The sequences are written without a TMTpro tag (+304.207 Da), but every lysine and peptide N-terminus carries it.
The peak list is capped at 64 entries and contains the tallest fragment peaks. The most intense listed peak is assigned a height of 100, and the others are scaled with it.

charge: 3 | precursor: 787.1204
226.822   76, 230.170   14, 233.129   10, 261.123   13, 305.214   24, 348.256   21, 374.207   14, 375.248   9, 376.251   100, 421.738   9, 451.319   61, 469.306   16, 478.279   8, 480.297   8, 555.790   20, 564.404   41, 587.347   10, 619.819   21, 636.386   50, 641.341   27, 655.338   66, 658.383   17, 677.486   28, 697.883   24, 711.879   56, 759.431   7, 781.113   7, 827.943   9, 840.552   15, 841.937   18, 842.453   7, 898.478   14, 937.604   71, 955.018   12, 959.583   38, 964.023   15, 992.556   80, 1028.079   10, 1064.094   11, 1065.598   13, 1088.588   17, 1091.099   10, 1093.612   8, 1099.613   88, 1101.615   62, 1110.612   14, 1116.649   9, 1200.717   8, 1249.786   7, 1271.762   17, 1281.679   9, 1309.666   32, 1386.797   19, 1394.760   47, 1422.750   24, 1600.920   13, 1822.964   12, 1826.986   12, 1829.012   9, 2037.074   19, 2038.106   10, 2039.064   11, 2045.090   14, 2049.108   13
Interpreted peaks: none made
Best hit: unknown
Observed mass: 2358.339 Da

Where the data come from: Proteolytic enzyme: trypsin. Tandem mass spectra were obtained on Orbitrap Fusion Lumos.